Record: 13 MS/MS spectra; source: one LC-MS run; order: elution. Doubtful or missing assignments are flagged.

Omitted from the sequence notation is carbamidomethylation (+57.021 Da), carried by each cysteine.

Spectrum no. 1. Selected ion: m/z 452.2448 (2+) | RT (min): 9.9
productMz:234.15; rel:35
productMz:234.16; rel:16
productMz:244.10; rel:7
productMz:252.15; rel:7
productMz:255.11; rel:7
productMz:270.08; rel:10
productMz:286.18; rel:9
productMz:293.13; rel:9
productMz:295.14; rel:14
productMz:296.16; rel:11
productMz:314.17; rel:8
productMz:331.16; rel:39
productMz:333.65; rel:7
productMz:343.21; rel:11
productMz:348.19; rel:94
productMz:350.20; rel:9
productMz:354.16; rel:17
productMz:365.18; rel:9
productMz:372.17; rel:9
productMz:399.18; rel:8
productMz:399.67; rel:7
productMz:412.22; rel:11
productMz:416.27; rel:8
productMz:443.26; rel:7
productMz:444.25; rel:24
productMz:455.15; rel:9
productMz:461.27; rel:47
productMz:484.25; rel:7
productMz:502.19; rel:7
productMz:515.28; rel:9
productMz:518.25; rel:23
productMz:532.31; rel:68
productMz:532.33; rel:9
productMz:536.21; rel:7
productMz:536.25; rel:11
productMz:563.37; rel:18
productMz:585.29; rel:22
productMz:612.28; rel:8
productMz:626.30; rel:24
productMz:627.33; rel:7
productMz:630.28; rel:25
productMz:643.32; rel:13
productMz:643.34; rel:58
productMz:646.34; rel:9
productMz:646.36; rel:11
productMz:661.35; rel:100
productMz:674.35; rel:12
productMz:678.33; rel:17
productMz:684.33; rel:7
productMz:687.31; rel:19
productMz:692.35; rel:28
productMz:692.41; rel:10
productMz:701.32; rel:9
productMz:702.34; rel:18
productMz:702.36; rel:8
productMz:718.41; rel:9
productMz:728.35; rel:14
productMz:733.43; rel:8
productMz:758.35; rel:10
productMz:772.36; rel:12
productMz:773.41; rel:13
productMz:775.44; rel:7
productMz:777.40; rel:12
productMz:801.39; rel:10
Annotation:
m/z 234.15: y2+ +SK
m/z 348.19: y3+ +N
m/z 461.27: y4+ +L
m/z 532.31: y5+ +A
m/z 661.35: y6+ +E
m/z 372.17: b3+ +ELE
m/z 331.16: y3-NH3+
m/z 443.26: y4-H2O+
m/z 444.25: y4-NH3+
m/z 515.28: y5-NH3+
m/z 643.34: y6-H2O+
m/z 354.16: b3-H2O+
m/z 296.16: internal-LEA-H2O
m/z 314.17: internal-LEA
Candidates, best first: {"ELEALNSK": "90%"}
Molecular formula: C38H66N10O15; Intensity explained: 47%; Observed mass: 902.475 Da; Residues the ladder does not order: E1-L2, S7-K8

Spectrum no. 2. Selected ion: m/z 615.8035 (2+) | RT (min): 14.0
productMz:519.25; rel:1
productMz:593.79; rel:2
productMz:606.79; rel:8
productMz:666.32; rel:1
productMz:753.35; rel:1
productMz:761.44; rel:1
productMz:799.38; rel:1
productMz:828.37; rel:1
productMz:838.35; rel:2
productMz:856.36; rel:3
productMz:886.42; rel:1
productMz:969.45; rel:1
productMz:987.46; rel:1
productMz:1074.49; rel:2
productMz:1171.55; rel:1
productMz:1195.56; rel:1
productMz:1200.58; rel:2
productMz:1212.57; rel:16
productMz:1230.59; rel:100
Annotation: no ion series assigned
Candidates, best first: unknown
Observed mass: 1229.592 Da

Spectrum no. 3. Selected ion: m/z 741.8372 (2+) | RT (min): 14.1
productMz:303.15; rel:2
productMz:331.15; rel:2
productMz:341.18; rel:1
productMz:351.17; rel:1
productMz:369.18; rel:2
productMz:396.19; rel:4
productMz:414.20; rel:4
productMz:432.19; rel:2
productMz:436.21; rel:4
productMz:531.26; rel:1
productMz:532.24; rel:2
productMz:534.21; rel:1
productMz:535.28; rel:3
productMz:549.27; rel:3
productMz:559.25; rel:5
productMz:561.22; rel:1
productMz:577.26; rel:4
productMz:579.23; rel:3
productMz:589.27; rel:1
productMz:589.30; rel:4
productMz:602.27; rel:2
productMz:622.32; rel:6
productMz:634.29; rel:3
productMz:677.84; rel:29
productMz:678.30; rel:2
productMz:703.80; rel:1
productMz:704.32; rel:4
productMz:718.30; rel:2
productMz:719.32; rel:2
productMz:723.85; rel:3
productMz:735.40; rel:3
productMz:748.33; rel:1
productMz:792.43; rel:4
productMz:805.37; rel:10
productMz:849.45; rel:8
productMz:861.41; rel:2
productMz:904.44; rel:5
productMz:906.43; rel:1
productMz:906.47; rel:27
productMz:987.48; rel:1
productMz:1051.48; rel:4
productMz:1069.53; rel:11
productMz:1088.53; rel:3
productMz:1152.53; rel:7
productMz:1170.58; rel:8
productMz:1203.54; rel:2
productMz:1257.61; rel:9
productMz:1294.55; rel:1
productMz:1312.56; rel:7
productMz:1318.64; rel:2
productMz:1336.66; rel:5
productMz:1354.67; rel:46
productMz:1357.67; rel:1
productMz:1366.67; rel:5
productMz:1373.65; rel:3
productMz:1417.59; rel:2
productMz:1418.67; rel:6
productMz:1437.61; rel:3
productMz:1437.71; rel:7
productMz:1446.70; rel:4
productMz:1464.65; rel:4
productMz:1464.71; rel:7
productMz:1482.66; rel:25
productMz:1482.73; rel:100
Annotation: no ion series assigned
Candidates, best first: no confident match
Observed mass: 1481.660 Da

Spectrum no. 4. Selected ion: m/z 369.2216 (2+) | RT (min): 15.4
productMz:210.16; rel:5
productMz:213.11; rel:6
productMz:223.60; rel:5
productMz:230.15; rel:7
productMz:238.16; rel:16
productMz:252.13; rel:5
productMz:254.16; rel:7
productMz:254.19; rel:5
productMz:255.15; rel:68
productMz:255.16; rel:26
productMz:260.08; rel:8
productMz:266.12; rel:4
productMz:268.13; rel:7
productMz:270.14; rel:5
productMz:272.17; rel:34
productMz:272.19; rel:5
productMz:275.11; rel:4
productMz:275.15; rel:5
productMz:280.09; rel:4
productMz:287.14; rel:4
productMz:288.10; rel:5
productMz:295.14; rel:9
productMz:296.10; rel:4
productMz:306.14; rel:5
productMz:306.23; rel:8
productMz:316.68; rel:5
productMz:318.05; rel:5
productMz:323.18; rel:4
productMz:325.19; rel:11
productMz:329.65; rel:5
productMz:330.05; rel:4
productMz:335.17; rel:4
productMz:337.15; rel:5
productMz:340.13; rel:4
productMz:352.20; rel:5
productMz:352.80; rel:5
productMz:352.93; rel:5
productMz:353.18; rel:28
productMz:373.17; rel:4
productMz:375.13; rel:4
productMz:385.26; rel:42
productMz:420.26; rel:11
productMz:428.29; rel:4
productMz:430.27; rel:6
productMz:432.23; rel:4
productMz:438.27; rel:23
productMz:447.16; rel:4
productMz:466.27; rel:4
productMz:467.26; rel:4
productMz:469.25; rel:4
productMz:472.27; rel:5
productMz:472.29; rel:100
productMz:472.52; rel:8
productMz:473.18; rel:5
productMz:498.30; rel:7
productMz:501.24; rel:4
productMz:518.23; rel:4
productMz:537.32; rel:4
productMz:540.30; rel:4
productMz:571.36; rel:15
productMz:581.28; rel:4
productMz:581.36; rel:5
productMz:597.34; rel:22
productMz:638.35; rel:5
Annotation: no ion series assigned
Candidates, best first: unidentified
Observed mass: 736.429 Da

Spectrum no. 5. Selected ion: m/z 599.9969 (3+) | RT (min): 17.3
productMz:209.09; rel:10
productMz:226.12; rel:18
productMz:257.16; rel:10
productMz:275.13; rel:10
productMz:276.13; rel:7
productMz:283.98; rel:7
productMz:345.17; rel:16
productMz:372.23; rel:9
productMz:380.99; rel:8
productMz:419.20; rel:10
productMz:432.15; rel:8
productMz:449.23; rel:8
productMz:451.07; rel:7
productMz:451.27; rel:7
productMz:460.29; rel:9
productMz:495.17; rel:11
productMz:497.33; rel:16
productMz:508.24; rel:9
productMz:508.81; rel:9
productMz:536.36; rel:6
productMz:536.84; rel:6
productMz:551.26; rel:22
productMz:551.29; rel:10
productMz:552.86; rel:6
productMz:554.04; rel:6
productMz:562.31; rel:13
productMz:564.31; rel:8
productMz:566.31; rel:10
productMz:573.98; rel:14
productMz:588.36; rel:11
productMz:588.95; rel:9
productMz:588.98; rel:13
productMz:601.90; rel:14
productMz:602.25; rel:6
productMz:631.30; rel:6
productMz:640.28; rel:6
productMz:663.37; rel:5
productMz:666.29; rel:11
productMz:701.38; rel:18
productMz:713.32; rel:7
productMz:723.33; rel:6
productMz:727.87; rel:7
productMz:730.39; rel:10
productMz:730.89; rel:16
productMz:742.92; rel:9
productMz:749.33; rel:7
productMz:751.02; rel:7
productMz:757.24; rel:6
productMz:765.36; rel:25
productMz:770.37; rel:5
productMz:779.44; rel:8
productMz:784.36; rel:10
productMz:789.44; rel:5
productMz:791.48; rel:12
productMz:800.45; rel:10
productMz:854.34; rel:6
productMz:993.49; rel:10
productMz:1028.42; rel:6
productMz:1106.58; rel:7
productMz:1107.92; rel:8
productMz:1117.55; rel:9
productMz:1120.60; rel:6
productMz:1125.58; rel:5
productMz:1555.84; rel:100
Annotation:
m/z 551.26: y4+
m/z 276.13: y4++
m/z 666.29: y5+ +D
m/z 765.36: y6+ +V
m/z 701.38: y12++
m/z 1555.84: y14+ +PG
m/z 419.20: y3-NH3+
m/z 226.12: b2-NH3+
m/z 508.81: b10-NH3++
m/z 257.16: internal-GAK
m/z 451.27: internal-PGAKP
Candidates, best first: {"NKPGAKPLNIVDDFNR": "65%", "something unlisted": "35%"}
Observed mass: 1796.969 Da

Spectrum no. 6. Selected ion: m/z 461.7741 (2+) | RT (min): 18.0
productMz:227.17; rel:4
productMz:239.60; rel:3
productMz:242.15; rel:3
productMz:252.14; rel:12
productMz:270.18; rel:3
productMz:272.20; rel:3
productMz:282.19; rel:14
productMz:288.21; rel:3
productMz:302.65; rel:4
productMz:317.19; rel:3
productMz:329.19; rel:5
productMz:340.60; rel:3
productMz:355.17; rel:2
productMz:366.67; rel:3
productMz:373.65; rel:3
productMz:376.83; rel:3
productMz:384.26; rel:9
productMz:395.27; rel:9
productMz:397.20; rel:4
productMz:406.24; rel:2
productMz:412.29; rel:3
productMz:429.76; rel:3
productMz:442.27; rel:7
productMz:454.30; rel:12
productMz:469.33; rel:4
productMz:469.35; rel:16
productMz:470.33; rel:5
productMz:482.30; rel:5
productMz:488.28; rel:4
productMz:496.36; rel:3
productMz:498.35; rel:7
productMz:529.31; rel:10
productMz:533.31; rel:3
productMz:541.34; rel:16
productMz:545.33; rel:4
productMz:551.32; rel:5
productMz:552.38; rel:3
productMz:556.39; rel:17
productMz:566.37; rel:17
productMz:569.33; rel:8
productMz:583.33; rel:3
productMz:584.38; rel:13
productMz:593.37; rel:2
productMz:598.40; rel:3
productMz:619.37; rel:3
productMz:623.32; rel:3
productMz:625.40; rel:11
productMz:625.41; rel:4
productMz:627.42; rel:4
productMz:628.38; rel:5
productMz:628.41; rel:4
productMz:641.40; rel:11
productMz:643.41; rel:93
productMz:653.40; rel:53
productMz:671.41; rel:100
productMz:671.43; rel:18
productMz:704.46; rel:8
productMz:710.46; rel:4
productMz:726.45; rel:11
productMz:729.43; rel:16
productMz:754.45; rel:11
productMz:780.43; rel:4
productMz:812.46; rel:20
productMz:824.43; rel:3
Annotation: no ion series assigned
Candidates, best first: unknown
Observed mass: 921.534 Da

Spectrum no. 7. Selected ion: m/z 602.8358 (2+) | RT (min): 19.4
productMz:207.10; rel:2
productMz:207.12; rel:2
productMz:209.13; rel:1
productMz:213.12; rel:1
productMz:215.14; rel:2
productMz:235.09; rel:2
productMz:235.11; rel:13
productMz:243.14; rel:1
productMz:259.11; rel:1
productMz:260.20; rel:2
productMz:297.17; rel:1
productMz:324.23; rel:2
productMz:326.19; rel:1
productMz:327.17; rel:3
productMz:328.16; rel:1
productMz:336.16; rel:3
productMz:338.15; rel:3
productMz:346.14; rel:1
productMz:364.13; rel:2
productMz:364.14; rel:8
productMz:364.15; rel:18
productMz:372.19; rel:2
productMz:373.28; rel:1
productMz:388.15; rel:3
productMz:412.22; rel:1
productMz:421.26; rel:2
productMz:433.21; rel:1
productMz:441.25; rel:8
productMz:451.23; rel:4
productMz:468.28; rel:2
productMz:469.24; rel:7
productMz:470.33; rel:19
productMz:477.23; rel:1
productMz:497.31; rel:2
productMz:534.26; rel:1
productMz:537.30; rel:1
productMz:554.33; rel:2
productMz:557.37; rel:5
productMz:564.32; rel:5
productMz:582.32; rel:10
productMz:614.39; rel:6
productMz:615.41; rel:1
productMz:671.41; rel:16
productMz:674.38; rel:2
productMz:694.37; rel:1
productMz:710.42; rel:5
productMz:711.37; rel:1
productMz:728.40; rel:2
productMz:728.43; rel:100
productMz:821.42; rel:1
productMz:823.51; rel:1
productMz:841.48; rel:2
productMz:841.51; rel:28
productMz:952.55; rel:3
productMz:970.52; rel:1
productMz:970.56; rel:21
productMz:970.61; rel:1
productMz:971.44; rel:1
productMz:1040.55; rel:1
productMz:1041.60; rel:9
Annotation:
m/z 728.43: y7+
m/z 841.51: y8+ +L
m/z 421.26: y8++
m/z 970.56: y9+ +E
m/z 235.11: b2+ +FS
m/z 364.15: b3+ +E
m/z 477.23: b4+ +L
m/z 710.42: y7-H2O+
m/z 952.55: y9-H2O+
m/z 346.14: b3-H2O+
m/z 1040.55: b10-H2O+
m/z 336.16: a3+
Candidates, best first: {"FSELISNAVPK": "35%", "something unlisted": "65%"}
Observed mass: 1203.657 Da

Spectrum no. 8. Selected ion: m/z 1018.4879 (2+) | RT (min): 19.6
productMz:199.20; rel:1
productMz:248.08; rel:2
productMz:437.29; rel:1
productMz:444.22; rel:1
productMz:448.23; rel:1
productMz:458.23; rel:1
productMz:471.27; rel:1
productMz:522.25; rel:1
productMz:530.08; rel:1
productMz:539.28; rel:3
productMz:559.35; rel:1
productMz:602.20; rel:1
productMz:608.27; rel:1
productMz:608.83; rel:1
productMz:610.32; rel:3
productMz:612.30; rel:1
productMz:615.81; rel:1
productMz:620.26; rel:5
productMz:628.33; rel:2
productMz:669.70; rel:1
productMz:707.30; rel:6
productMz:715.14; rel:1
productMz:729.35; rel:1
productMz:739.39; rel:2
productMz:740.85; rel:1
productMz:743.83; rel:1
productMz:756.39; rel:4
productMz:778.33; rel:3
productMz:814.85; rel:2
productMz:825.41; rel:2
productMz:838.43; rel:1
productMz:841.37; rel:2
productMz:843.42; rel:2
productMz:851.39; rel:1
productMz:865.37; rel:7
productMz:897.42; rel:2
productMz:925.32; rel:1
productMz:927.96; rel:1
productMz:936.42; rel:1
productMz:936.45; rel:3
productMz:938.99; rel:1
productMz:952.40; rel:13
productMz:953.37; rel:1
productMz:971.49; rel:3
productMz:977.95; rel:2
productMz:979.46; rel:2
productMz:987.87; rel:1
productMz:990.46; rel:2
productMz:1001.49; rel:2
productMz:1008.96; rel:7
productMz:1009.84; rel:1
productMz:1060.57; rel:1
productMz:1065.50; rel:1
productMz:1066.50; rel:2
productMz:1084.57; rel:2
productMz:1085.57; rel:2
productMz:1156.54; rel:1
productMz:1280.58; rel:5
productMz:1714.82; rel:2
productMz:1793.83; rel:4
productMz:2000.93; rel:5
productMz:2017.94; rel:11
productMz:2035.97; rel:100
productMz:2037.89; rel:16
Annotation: no ion series assigned
Candidates, best first: unknown
Observed mass: 2034.961 Da

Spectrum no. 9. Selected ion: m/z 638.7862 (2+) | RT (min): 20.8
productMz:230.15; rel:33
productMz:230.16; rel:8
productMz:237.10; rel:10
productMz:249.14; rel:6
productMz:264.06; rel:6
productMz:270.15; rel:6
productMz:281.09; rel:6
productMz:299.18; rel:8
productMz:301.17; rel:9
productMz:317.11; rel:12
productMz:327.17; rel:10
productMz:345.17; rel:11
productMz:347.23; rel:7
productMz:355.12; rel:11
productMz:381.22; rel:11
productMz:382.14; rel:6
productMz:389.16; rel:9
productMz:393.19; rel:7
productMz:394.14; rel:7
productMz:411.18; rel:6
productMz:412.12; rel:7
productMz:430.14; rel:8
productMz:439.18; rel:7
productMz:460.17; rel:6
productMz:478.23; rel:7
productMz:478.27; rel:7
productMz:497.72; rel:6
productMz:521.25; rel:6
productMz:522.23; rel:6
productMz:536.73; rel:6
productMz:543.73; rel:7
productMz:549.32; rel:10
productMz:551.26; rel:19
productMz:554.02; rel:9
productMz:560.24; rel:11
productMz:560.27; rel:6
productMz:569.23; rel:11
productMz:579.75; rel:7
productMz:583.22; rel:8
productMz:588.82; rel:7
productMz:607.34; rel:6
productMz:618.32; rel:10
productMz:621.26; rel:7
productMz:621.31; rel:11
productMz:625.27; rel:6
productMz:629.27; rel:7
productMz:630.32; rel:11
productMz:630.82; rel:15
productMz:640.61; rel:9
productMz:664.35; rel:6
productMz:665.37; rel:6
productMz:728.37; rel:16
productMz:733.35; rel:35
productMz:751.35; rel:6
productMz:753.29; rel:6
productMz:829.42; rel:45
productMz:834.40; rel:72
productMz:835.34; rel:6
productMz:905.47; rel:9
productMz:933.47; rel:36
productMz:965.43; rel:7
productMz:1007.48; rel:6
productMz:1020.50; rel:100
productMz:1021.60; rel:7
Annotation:
m/z 347.23: y3+ +LSK
m/z 478.27: y4+ +M
m/z 728.37: y6+ +SY
m/z 829.42: y7+ +T
m/z 317.11: b3+ +DNS
m/z 430.14: b4-H2O+
Candidates, best first: {"DNSMTSYMLSK": "80%", "something unlisted": "20%"}
Observed mass: 1275.558 Da

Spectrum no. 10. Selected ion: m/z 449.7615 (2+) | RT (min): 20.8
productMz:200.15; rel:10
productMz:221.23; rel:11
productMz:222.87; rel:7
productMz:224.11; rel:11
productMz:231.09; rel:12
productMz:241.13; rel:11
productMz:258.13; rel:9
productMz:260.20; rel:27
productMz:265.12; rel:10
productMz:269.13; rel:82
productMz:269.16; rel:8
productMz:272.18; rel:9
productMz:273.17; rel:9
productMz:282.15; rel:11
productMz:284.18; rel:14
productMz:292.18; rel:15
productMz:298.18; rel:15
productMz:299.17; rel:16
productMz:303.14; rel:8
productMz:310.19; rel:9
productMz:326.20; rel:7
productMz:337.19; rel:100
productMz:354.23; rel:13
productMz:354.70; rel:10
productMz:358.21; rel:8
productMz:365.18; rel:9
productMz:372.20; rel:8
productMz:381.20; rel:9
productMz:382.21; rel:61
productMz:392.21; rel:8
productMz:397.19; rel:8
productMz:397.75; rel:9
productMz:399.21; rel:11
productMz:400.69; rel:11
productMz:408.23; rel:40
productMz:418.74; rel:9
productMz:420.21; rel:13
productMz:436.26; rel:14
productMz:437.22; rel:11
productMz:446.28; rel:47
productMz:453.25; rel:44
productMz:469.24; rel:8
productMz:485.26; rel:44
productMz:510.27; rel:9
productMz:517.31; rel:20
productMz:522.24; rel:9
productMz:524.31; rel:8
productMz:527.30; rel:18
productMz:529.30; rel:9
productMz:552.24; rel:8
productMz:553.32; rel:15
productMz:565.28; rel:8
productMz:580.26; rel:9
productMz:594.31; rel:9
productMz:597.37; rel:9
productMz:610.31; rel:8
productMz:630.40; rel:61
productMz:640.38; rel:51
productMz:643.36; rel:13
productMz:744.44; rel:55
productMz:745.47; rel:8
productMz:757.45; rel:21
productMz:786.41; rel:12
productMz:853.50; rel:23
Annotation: no ion series assigned
Candidates, best first: not identified
Observed mass: 897.508 Da

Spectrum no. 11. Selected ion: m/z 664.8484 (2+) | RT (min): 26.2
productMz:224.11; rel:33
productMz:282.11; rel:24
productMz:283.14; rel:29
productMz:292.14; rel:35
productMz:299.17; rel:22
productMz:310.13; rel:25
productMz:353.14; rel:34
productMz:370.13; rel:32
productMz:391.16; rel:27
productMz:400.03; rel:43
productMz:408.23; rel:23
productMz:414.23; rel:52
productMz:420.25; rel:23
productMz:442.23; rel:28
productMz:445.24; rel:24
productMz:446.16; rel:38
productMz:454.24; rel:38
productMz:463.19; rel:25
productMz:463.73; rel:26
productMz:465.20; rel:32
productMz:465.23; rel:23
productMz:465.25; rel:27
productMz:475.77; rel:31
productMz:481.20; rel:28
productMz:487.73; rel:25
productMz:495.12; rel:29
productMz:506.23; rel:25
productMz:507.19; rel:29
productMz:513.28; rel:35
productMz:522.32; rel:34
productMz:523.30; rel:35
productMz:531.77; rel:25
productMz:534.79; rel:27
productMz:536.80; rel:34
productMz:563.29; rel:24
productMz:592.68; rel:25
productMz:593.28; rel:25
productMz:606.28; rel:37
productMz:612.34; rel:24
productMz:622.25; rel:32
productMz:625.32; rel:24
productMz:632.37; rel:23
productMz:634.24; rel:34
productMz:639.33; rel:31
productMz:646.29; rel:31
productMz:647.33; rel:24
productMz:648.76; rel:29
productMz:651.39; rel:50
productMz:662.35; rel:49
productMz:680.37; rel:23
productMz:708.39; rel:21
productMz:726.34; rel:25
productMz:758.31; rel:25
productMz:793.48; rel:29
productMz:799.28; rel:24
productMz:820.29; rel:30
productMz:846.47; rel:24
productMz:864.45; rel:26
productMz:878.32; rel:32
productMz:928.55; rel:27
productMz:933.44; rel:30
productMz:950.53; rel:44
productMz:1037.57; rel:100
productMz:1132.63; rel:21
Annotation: no ion series assigned
Candidates, best first: no reliable match
Observed mass: 1327.682 Da

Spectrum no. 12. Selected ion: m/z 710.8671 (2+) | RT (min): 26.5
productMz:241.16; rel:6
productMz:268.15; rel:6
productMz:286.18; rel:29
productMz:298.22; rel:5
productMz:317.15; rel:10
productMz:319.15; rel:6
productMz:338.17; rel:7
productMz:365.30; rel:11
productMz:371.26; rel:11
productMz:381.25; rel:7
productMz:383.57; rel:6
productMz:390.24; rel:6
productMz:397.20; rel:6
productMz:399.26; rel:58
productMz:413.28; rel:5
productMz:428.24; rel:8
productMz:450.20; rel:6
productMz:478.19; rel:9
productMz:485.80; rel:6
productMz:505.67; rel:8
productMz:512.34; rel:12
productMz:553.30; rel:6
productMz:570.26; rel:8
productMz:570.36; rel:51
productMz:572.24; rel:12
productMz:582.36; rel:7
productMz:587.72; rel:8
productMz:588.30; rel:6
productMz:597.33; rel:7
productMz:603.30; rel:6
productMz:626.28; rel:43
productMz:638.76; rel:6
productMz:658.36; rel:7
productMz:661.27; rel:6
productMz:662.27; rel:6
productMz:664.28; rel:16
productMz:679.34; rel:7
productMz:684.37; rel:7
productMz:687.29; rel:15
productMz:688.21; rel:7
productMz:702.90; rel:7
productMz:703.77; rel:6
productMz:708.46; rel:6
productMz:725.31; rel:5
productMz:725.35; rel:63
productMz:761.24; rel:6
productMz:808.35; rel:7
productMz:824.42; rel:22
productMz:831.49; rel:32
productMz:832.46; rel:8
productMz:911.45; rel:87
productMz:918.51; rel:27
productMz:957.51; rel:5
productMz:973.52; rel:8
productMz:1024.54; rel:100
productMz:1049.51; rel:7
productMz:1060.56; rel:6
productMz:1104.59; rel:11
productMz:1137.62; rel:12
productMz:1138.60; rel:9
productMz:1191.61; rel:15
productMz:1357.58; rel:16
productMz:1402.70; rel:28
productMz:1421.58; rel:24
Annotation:
m/z 570.36: y5+
m/z 831.49: y7+ +FN
m/z 918.51: y8+ +S
m/z 1104.59: y9+ +W
m/z 1191.61: y10+ +S
m/z 317.15: b3+ +TQS
m/z 572.24: b5-H2O+
Candidates, best first: {"TQSWSFNPLNVK": "85%", "something unlisted": "15%"}
Molecular formula: C65H97N17O19; Intensity explained: 16%; Observed mass: 1419.720 Da; Residues the ladder does not order: T1-Q2, F6-N7, P8-K12

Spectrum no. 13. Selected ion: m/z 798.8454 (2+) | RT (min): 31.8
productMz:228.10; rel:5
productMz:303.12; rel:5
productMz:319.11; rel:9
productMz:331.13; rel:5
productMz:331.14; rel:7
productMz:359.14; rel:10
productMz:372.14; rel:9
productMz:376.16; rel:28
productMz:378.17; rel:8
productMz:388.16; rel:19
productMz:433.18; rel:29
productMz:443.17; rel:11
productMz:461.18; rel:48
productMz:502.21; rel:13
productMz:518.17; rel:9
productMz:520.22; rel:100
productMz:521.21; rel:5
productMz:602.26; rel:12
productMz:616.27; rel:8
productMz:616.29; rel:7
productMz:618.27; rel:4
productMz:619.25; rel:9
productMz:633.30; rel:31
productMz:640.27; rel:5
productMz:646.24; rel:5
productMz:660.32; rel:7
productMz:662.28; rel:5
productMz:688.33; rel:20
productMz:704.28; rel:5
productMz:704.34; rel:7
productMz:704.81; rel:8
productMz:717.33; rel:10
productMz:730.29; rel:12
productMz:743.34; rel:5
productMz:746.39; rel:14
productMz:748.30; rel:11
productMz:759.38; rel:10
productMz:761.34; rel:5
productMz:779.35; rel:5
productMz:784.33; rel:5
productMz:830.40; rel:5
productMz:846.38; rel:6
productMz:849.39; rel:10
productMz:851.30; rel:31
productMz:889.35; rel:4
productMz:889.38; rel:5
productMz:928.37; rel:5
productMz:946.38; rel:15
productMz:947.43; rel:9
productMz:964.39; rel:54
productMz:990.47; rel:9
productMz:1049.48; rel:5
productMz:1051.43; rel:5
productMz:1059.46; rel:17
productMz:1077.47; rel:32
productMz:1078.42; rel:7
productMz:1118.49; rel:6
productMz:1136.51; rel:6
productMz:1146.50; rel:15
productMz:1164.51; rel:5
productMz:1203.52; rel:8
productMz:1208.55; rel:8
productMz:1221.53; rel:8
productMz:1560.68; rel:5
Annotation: no ion series assigned
Candidates, best first: none found
Observed mass: 1595.676 Da

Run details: Protein digestion was performed with trypsin. These spectra were measured on timsTOF Pro.